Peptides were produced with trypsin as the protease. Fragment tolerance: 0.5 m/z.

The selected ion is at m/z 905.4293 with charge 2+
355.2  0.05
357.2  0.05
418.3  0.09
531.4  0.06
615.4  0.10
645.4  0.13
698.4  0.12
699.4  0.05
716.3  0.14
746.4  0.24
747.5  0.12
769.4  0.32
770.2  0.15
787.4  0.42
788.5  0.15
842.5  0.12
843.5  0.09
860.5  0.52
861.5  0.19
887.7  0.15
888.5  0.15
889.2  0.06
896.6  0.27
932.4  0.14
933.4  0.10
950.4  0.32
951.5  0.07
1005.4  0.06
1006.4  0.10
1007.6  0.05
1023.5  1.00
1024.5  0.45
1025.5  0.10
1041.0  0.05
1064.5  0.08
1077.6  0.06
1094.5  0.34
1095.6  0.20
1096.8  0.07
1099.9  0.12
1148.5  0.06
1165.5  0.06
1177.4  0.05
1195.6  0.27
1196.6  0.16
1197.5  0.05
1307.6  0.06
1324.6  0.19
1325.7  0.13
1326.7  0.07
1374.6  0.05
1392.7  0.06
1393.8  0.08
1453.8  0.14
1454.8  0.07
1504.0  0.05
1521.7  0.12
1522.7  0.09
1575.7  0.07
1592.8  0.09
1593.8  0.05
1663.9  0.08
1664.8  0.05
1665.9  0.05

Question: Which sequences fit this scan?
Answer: GADIEETAYNTNLEAAK (prob. 0.99)

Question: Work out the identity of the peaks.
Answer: b4 357.2, y4 418.3, y5 531.4, b6 615.4, y6 645.4, b7-18 698.4, b7-18 iso1 699.4, b7 716.3, y7 746.4, y7 iso1 747.5, b8-18 769.4, b8-18 iso1 770.2, b8 787.4, b8 iso1 788.5, y8-18 842.5, y8 860.5, y8 iso1 861.5, p-18(2+) 896.6, b9-18 932.4, b9-18 iso1 933.4, b9 950.4, b9 iso1 951.5, y9-18 1005.4, y9-17 1006.4, y9-17 iso1 1007.6, y9 1023.5, y9 iso1 1024.5, b10 1064.5, y10-17 1077.6, y10 1094.5, y10 iso1 1095.6, b11-17 1148.5, b11 1165.5, y11 1195.6, y11 iso1 1196.6, y12-17 1307.6, y12 1324.6, y12 iso1 1325.7, b13-18 1374.6, b13 1392.7, y13 1453.8, y13 iso1 1454.8, b14 1521.7, b14 iso1 1522.7, b15-17 1575.7, b15 1592.8, b15 iso1 1593.8